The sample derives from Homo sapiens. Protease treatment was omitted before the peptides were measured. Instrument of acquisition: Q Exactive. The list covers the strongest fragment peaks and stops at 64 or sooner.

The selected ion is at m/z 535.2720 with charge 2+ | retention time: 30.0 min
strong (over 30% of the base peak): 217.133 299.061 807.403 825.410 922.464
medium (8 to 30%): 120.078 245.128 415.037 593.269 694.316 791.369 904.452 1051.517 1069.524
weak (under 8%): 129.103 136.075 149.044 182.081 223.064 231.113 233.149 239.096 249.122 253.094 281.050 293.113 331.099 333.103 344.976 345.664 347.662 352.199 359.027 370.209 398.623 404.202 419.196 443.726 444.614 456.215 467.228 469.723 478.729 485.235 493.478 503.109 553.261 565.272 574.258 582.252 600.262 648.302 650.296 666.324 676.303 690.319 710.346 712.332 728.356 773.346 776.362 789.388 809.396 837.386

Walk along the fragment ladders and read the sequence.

The 2+ precursor ion, m/z 535.2720, has neutral mass 1068.529 Da.

y ions read from the C-terminal end; the starting point is water plus a proton (19.018):
y2 233.149: +214.131 = possibly L/I + T
y3 370.209: +137.060 = H
y4 485.235: +115.026 = D
y5 600.262: +115.027 = D
y6 728.356: +128.094 = K
y7 825.410: +97.054 = P
y8 922.464: +97.054 = P
Last y -> MH+ (whole peptide): 147.07 = F

b series from the N-terminal end, starting value H+ (1.007):
b2 245.128: +244.121 = possibly F + P, or L/I + M
b? 837.386: +592.258 = a stretch that the mass alone does not identify
Beyond the last b ion, up to the whole peptide (MH+, less water): 214.14 = possibly L/I + T

Putting the steps together: FPPKDDH(214.131 Da). This is not a full sequence.

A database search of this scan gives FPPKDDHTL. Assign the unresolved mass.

Gap 214.131 -> TL (214.132)
Total: 1068.524 Da calculated, 1068.529 Da from the precursor.

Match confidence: 0.99
Labelled peaks: y2 (233.149), y3 (370.209), y4 (485.235), y5 (600.262), y6 (728.356), y7 (825.410), y8 (922.464), b2 (245.128), b7 (837.386), b7(2+) (419.196), b8(2+) (469.723), y3-H2O (352.199), y4-H2O (467.228), y5-H2O (582.252), y6-H2O (710.346), y7-H2O (807.403), y7-H2O(2+) (404.202), y8-H2O (904.452), a2 (217.133), a7 (809.396), p (1069.524), internal-DH (253.094), internal-PPKDD (553.261), internal-PKDDH (593.269), internal-PPKDDH (690.319), internal-PKDDHT (694.316), immonium F (120.078)